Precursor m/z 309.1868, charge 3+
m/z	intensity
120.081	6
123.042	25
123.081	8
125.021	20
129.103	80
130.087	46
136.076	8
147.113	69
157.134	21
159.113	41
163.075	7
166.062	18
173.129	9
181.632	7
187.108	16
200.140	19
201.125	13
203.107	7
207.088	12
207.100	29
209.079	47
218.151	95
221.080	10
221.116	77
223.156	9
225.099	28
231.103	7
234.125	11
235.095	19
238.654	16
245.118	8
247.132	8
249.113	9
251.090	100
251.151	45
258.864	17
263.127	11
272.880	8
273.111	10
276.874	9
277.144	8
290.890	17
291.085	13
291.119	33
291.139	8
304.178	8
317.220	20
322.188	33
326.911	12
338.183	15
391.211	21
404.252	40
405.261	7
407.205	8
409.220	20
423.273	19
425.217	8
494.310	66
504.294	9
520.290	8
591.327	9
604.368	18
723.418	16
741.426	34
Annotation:
- 147.11: y1 +K
- 218.15: y2 +A
- 317.22: y3 +V
- 159.11: y3++
- 404.25: y4 +S
- 604.37: y6 +SI
- 741.43: y7 +H
- 322.19: b3 +ALH
- 409.22: b4 +S
- 129.10: y1-H2O
- 130.09: y1-NH3
- 200.14: y2-H2O
- 201.13: y2-NH3
- 723.42: y7-H2O
- 304.18: b3-H2O
- 391.21: b4-H2O
- 504.29: b5-H2O
- 591.33: b6-H2O
- 157.13: a2
- 338.18: internal-LHS
- 425.22: internal-HSIS
Peptide matches:
  ALHSISVAK, secure, 99%
Mods: none | Elemental formula: C41H72N12O12 | Calculated mass: 924.5393 Da | Precursor error: -0.7 ppm | Bond coverage: 7 of 8 | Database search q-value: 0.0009 | From protein: WASH complex subunit 4 (WASHC4, Q2M389) | Protein's organism: Homo sapiens | Observed mass: 924.539 Da

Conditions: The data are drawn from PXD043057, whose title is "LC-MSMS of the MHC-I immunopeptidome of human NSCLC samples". This one is from Homo sapiens. Protease treatment was omitted before the peptides were measured. The mass spectrometer was orbitrap.